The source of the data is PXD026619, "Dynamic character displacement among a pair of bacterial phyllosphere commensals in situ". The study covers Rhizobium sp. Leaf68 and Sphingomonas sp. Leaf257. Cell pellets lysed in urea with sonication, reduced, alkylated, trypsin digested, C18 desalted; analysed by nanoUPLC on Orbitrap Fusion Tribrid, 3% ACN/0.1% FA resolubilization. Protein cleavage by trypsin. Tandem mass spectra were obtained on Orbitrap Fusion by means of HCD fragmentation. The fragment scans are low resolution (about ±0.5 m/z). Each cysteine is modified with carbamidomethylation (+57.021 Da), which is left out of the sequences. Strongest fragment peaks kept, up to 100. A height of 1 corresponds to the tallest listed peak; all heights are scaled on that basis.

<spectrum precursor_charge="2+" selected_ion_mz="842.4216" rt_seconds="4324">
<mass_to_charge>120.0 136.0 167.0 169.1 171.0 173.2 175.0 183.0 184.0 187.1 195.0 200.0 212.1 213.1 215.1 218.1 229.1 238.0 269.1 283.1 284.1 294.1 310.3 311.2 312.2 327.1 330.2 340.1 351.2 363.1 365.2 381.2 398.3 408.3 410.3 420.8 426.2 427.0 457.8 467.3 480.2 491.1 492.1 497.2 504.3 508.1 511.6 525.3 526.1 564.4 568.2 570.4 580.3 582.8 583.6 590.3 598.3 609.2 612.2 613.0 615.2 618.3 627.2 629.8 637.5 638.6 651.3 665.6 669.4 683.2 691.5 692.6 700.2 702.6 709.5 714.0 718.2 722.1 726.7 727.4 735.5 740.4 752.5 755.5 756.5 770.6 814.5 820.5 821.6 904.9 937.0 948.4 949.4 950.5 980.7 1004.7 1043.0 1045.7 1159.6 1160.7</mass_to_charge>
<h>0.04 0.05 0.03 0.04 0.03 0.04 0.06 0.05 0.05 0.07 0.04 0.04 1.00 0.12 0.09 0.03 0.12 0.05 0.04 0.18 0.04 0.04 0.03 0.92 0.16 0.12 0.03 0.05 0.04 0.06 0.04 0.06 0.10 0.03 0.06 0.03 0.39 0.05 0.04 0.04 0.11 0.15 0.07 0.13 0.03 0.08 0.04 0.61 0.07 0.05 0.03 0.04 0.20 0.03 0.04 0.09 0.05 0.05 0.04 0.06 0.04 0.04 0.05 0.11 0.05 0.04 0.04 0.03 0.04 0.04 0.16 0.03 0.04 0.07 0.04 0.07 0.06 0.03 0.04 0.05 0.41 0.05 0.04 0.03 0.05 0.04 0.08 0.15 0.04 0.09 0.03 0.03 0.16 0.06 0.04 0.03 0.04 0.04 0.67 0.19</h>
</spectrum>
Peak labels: y(3) at 363.1; y(5) at 491.1; y(6) at 590.3; y(7) at 691.5; y(8) at 820.5; y(9) at 949.4; y(11) at 1159.6; y(11)^2 at 580.3; y(12)^2 at 629.8; b(2) at 215.1; b(3) at 312.2; b(4) at 426.2; b(5) at 525.3; b(3)-H2O at 294.1; a(2) at 187.1; a(4) at 398.3; a(5) at 497.2; y(14)^2 or b(7) at 735.5; y(5) M+1 at 492.1; y(7) M+1 at 692.6; y(8) M+1 at 821.6; y(9) M+1 at 950.5; y(11) M+1 at 1160.7
Candidate sequences: {"VDPNVPIEETVGAMGR": 0.99}
Calculated monoisotopic mass: 1682.8298 Da
Error: -0.7 ppm
Backbone bonds with an ion: 10 of 15
Order not shown by the fragments: V1-D2, P6-I7, G12-A13, M14-R16